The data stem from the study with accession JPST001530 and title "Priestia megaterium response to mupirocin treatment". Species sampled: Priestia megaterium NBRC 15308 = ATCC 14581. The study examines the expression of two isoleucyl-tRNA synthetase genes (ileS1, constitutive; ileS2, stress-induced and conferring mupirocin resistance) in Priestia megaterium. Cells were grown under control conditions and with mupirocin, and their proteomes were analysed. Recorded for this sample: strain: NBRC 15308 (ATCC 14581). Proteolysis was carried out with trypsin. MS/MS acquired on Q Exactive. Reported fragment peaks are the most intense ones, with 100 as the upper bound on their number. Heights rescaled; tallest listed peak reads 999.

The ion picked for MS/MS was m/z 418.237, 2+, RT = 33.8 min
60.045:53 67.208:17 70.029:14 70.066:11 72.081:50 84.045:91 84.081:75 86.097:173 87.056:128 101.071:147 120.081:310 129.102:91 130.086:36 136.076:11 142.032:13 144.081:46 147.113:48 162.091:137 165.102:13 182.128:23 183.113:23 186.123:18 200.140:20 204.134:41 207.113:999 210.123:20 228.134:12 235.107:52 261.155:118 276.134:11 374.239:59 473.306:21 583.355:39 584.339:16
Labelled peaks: {"y1 +K": 147.113, "y2 +G": 204.134, "y3 +G": 261.155, "y4 +L": 374.239, "y5 +V": 473.306, "b2 +SF": 235.107, "y1-18": 129.102, "y1-17": 130.086, "y2-18": 186.123, "y6-17": 584.339, "a1": 60.045, "a2": 207.113, "QV-28 internal": 200.140, "QV internal": 228.134, "FQ internal": 276.134, "imm V": 72.081, "imm Q-17": 84.045, "imm K-17": 84.081, "imm L/I": 86.097, "imm Q": 101.071, "imm F": 120.081}
Sequence: SFQVLGGK (confidence 0.99)
Elemental formula: C38H62N10O11
Monoisotopic mass: 834.4600 Da
Matched intensity: 83%
Bond coverage: 6 of 7
Protein match: Ribosomal RNA small subunit methyltransferase G (rsmG, A0A0B6AFV0)
Residues whose order the peaks leave open: S1-F2